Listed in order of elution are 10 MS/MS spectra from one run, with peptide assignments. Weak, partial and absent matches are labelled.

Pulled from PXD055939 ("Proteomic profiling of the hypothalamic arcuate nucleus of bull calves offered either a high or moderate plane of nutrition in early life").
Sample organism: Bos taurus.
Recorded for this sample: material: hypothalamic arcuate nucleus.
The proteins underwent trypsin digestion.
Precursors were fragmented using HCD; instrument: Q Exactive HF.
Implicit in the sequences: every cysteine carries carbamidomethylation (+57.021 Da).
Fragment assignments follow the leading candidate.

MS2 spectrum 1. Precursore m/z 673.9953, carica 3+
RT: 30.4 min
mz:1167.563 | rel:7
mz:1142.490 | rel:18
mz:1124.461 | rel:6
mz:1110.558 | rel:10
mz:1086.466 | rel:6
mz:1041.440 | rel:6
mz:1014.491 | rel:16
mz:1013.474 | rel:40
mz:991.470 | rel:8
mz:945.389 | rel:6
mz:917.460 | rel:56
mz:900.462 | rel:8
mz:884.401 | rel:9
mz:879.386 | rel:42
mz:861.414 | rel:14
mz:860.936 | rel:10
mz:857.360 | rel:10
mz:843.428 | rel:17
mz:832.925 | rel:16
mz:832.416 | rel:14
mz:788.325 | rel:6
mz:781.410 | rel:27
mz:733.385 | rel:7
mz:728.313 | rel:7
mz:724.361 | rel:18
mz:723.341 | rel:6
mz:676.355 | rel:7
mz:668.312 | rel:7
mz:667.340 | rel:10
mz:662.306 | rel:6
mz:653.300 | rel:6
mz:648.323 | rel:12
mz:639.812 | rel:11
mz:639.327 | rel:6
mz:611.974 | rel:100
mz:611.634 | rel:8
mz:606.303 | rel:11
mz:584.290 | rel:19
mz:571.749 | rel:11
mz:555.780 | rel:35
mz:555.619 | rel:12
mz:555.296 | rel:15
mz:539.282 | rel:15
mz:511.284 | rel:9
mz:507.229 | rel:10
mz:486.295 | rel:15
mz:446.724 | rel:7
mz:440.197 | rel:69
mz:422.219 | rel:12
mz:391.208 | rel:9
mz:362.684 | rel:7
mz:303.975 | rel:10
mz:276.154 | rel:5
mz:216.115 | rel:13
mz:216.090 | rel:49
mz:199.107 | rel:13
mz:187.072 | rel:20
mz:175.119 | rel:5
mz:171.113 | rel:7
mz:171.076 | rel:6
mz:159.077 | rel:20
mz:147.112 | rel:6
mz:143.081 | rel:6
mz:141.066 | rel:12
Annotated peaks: 611.974 is y19+++; 917.460 is y19++; 555.780 is y11++; 159.077 is a2+; 187.072 is b2+; 584.290 is y12++; 724.361 is y15-H2O++; 843.428 is y8+; 832.925 is y17++ 13C; 539.282 is int P[Oxidation]GPTGI; 832.416 is y17++; 648.323 is y13++; 422.219 is y8++; 639.812 is y13-NH3++; 1110.558 is y11+; 860.936 is y18++; 900.462 is y9+; 733.385 is y15++; 668.312 is precursor-NH3+++; 1167.563 is y12+; 639.327 is y13-H2O++; 175.119 is y1+
Likeliest peptide: GEP[Oxidation]GPTGIQGPP[Oxidation]GPAGEEGKR
Confidence: 0.70
Close rivals: n/a

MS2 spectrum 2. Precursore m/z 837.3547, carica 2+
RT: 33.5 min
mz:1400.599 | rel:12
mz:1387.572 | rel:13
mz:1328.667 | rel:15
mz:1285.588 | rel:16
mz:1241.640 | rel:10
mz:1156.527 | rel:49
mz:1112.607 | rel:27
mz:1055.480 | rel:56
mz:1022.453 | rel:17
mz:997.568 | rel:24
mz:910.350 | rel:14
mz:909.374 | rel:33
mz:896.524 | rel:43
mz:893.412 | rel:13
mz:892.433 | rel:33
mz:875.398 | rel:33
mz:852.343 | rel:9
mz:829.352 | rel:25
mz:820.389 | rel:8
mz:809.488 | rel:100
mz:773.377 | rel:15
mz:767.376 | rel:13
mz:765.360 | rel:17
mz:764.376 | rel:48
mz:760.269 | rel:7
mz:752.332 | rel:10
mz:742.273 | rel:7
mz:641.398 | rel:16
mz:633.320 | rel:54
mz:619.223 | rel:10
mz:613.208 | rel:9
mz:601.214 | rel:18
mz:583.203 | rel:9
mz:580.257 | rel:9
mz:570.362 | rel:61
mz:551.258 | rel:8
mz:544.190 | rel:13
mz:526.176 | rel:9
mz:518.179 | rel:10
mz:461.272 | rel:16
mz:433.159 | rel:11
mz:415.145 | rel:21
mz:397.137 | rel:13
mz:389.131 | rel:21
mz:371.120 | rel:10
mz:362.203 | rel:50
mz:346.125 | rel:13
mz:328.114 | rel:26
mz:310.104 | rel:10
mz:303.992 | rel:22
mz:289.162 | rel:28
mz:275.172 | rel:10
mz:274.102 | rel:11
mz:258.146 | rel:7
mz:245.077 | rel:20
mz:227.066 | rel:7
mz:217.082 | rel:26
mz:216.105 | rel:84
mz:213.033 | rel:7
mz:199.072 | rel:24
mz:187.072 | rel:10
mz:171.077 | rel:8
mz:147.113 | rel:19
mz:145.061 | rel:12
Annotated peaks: 1055.480 is y9+; 633.320 is y6+; 362.203 is y3+; 1156.527 is y10+; 875.398 is y8-NH3+; 892.433 is y8+; 328.114 is int N[Deamidated]ET-H2O; 389.131 is b4+; 147.113 is y1+; 601.214 is b6-H2O+; 1285.588 is y11+; 461.272 is y4+; 910.350 is b8+; 346.125 is int N[Deamidated]ET; 1400.599 is y12+; 145.061 is b2+; 274.102 is b3+; 518.179 is b5+; 619.223 is b6+; 371.120 is b4-H2O+; 275.172 is y2+; 258.146 is y2-NH3+
Likeliest peptide: SGEN[Deamidated]ETYQMGDVSQK
Confidence: 0.99
Close rivals: n/a
Modifications: deamidation on N4 | Mass error: +3.7 ppm | Intensity explained: 36% | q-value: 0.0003

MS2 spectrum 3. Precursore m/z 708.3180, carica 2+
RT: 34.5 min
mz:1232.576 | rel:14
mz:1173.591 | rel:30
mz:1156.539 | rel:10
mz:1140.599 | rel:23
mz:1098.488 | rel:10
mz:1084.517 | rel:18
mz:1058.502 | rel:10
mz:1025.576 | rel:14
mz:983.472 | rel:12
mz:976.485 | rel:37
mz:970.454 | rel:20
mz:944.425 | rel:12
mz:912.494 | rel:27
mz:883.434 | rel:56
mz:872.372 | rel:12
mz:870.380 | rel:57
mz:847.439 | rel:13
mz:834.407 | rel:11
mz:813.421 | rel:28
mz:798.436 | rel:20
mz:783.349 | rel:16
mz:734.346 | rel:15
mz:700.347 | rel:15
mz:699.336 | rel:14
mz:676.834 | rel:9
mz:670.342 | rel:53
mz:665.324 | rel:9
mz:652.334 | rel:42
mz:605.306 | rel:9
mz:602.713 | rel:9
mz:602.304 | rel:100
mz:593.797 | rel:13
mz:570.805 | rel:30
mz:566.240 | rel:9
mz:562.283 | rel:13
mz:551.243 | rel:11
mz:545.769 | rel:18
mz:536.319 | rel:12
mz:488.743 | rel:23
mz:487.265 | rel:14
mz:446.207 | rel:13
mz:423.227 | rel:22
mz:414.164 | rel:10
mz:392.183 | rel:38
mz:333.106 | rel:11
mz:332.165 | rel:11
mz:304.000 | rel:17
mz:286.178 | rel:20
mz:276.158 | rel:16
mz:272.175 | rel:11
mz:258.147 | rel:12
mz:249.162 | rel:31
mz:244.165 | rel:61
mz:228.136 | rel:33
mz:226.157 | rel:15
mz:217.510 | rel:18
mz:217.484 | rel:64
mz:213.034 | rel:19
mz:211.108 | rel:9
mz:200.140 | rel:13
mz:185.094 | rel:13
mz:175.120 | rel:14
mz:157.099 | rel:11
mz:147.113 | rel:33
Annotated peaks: 870.380 is y7+; 392.183 is y6++; 783.349 is y6+; 175.120 is y1+; 983.472 is y8+; 272.175 is y2+; 414.164 is b5-H2O+; 1098.488 is y9+
Likeliest peptide: TGTGDISTCYSPR via the M+1 peak
Confidence: 0.90
Close rivals: n/a
Modifications: only the fixed ones | Intensity explained: 12% | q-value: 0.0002

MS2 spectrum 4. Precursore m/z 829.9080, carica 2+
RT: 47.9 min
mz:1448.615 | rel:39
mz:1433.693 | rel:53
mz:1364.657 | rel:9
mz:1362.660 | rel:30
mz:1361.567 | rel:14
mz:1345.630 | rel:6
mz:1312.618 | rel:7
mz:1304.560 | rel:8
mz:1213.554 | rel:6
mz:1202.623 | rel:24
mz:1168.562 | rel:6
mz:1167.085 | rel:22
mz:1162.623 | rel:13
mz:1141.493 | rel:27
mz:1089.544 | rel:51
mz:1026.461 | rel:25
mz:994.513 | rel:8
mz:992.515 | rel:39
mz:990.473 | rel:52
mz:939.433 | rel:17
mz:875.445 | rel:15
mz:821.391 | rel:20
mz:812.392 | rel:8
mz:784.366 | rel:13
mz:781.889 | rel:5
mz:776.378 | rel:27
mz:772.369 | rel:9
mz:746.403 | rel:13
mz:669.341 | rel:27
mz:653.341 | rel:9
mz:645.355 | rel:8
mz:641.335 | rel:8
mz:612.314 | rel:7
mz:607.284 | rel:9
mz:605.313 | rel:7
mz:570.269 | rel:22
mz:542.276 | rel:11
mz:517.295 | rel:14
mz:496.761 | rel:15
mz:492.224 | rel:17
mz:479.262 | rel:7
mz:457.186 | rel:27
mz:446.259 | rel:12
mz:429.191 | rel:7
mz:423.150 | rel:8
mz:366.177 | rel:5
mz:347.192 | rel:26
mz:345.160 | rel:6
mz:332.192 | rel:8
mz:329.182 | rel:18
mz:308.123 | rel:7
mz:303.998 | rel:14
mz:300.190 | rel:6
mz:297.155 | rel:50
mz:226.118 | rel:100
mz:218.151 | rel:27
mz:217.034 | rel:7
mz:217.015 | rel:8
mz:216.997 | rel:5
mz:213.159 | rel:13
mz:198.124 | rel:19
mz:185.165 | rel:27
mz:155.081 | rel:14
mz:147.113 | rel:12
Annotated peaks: 226.118 is b2+; 1433.693 is y13+; 990.473 is y9+; 1089.544 is y10+; 297.155 is b3+; 1362.660 is y12+; 185.165 is int LV-CO; 218.151 is y2+; 457.186 is b4+; 669.341 is b6+; 347.192 is y3+; 1202.623 is y11+; 570.269 is b5+; 821.391 is precursor-NH3++; 198.124 is a2+; 329.182 is y3-H2O+; 875.445 is y8+; 517.295 is y5+; 784.366 is b7+; 213.159 is int LV; 746.403 is y7+; 147.113 is y1+; 446.259 is y4+; 542.276 is a5+; 772.369 is y14-H2O++; 645.355 is y6+; 429.191 is a4+; 1312.618 is b12+; 1213.554 is b11+; 345.160 is int ACL; 1345.630 is y12-NH3+
Likeliest peptide: PQACLVDETQAVEAK
Confidence: 0.99
Close rivals: n/a
Modifications: only the fixed ones | Mass error: +2.0 ppm | Intensity explained: 63% | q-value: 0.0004

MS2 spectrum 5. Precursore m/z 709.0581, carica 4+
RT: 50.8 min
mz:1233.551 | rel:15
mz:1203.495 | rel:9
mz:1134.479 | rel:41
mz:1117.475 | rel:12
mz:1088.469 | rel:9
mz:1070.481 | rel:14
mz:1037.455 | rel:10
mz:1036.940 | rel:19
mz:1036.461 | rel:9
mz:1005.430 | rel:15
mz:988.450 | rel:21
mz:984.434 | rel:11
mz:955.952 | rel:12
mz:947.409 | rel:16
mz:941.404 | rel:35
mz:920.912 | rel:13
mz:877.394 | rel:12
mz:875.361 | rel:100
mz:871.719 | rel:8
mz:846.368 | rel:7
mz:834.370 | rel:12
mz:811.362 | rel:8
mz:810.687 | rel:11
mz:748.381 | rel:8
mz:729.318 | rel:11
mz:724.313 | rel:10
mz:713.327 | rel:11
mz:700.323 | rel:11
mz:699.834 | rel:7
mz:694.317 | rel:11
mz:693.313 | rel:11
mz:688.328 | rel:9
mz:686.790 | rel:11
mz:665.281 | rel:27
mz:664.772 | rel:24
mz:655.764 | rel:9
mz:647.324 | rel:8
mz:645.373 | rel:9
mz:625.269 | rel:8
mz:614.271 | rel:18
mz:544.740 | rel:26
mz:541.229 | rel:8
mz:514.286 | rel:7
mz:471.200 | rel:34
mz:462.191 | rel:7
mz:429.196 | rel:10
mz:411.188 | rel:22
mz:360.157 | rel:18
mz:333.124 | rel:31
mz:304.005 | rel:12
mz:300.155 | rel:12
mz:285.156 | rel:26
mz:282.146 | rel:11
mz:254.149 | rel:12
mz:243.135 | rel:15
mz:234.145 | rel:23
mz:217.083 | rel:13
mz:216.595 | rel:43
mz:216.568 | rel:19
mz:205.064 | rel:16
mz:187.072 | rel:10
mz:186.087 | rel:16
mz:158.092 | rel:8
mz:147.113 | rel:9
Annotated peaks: 941.404 is y8+; 471.200 is y8++; 333.124 is b3+; 544.740 is y9++; 234.145 is y2+; 360.157 is int PFD; 205.064 is b2+; 834.370 is y23+++; 729.318 is y6+; 810.687 is y22+++; 724.313 is y12++; 1036.461 is y18++; 147.113 is y1+; 1203.495 is y10+; 1088.469 is y9+; 462.191 is y8-H2O++
Likeliest peptide: M[Oxidation]GQAGSTISNSHAQPFDFPDDHQN[Deamidated]SK
Confidence: 0.75
Close rivals: M[Oxidation]GQAGSTISNSHAQPFDFPDDHQ[Deamidated]NSK (0.15)
The fragments leave the site open.

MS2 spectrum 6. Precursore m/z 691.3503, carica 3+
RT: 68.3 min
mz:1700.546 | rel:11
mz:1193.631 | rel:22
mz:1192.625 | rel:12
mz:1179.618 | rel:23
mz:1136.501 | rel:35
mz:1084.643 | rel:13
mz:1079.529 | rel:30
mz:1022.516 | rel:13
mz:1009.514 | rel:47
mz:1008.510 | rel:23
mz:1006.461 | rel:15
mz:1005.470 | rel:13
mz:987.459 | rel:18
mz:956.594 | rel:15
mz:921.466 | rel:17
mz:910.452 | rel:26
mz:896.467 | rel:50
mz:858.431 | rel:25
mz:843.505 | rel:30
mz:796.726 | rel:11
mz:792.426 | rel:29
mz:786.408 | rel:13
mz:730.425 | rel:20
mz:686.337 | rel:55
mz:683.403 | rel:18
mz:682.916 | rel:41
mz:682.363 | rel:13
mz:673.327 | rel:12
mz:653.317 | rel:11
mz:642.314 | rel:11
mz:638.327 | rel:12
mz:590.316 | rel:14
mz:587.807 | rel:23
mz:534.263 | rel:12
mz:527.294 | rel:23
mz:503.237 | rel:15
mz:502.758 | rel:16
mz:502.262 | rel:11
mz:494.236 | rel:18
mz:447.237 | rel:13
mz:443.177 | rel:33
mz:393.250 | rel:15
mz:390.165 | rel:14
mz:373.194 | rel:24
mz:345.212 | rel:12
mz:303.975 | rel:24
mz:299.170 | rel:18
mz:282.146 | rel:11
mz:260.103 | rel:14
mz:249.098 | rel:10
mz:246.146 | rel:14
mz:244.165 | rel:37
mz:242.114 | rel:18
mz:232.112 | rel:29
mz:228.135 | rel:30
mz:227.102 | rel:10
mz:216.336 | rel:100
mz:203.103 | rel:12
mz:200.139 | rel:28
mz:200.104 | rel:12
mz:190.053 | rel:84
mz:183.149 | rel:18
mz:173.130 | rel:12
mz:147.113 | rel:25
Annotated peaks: 686.337 is y6+; 896.467 is y8+; 244.165 is y2+; 232.112 is a2+; 147.113 is y1+; 373.194 is b3+; 260.103 is b2+; 786.408 is b7+; 534.263 is y10-NH3++; 673.327 is b6+
Likeliest peptide: CVLVSNLNSTSPIPETDPK via the M+1 peak
Confidence: 0.85
Close rivals: n/a
Modifications: only the fixed ones | Intensity explained: 19% | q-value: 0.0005

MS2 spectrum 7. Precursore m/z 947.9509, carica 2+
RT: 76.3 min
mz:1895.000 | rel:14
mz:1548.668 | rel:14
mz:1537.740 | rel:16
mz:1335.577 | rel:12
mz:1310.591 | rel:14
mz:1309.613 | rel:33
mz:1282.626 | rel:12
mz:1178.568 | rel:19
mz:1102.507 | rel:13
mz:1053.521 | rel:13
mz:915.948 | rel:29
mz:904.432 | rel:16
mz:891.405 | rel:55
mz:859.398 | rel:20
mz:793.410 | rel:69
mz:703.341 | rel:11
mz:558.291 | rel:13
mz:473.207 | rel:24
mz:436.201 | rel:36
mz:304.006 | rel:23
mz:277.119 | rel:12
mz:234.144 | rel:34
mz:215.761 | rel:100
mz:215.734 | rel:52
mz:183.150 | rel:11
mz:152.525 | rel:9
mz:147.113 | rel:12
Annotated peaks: 793.410 is y7+; 891.405 is y15++; 436.201 is y4+; 234.144 is y2+; 1309.613 is y11+; 915.948 is precursor-CH4SO++; 473.207 is b4+; 1178.568 is y10+; 904.432 is y8-NH3+; 1537.740 is y13+; 1102.507 is b9+; 147.113 is y1+; 703.341 is y12-NH3++; 183.150 is a2+
Likeliest peptide: IPM[Oxidation]DIMEQQPFLSDSK
Confidence: 0.90
Close rivals: IP[Oxidation]MDIMEQQPFLSDSK (0.10)
The fragments leave the site open.
Modifications: oxidation on M3 | Mass error: +1.1 ppm | Intensity explained: 55% | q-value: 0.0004

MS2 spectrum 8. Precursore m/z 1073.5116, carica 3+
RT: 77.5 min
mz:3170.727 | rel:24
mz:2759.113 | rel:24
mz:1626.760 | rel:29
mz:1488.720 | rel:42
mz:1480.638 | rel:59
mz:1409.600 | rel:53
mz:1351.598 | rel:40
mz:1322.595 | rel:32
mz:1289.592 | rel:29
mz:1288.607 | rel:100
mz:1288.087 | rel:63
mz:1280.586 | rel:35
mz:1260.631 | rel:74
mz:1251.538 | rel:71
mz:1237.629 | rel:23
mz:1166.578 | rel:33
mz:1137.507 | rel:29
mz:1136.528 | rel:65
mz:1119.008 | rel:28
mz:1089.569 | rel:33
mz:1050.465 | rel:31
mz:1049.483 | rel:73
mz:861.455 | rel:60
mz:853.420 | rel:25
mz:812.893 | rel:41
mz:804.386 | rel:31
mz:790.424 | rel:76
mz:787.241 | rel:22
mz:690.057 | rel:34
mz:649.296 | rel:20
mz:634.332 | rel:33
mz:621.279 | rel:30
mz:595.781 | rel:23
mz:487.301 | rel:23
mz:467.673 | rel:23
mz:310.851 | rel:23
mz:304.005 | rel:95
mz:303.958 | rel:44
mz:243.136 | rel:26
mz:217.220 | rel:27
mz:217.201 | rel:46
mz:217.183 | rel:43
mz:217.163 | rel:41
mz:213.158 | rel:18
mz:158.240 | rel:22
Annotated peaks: 1049.483 is y9+; 1251.538 is y11+; 1136.528 is y10+; 1288.087 is y24++; 1480.638 is y14+; 1409.600 is y13+; 812.893 is b15++; 1322.595 is y12+; 804.386 is b15-NH3++; 621.279 is y5+; 1119.008 is y21++
Likeliest peptide: GLLETEPLQGRDEDAIASADSPSMLSEEEK via the M+1 peak
Confidence: 0.90
Close rivals: n/a
Modifications: none | Intensity explained: 30% | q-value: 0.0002

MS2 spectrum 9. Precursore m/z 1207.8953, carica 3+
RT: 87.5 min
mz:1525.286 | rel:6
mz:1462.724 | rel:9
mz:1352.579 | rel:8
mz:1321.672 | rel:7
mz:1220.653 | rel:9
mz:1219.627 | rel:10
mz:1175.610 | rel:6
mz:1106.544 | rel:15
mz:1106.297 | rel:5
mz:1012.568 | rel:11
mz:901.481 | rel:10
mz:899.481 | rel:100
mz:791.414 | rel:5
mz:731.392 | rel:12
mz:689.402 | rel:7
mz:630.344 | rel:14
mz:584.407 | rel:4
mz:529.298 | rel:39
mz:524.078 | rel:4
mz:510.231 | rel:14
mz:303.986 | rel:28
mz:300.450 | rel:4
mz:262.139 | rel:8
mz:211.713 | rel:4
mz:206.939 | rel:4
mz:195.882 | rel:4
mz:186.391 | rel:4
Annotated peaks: 899.481 is y9+; 529.298 is y5+; 1106.544 is b11+; 510.231 is b5+; 630.344 is y6+; 731.392 is y7+; 1012.568 is y10+; 1219.627 is b12+; 1352.579 is b26-NH3++; 262.139 is y2+
Likeliest peptide: GHDLSPLASDILTNTSGSM[Oxidation]DEGDDYLPATTPAVDK via the M+2 peak
Confidence: 0.90
Close rivals: n/a
Modifications: oxidation on M19 | Intensity explained: 65% | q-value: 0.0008

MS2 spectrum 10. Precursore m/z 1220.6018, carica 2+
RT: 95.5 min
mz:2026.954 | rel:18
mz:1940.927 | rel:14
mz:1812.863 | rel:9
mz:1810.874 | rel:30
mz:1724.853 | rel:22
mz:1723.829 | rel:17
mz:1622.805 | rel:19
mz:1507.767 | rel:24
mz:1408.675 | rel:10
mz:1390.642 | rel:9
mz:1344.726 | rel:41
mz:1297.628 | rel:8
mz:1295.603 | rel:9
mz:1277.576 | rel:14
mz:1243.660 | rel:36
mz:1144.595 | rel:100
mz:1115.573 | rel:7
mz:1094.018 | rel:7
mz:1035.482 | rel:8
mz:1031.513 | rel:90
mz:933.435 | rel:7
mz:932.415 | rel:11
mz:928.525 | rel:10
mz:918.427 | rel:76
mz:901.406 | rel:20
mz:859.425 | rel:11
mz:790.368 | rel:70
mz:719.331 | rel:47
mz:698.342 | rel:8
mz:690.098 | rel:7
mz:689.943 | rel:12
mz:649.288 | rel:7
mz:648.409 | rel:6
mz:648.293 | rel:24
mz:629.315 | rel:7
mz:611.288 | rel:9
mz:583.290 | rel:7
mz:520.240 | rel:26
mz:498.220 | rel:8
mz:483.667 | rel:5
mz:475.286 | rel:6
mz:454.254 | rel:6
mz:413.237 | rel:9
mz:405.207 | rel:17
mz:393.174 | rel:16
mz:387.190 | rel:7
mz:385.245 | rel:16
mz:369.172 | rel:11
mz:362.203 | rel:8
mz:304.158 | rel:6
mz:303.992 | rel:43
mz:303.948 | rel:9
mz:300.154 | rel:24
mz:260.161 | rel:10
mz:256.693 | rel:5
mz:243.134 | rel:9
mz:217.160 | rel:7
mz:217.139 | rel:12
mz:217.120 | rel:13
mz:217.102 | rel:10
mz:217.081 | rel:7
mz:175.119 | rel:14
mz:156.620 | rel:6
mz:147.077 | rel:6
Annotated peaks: 1144.595 is y10+; 1031.513 is y9+; 918.427 is y8+; 790.368 is y7+; 719.331 is y6+; 1344.726 is y12+; 1243.660 is y11+; 1810.874 is y16+; 520.240 is y4+; 648.293 is y5+; 300.154 is b3+; 1507.767 is y13+; 901.406 is y8-NH3+; 1622.805 is y14+; 2026.954 is y18+; 1723.829 is y15+; 405.207 is y3+; 385.245 is a4+; 175.119 is y1+; 1277.576 is b12-H2O+; 932.415 is b9+; 1408.675 is b13+; 413.237 is b4+; 1295.603 is b12+; 243.134 is b2+; 698.342 is b7-H2O+; 629.315 is b6+; 217.081 is int SE; 387.190 is int EGLS; 304.158 is y2+
Likeliest peptide: LEGLSESTDYTVLLQAAQDTER via the M+1 peak
Confidence: 0.99
Close rivals: n/a
Modifications: none | Intensity explained: 70% | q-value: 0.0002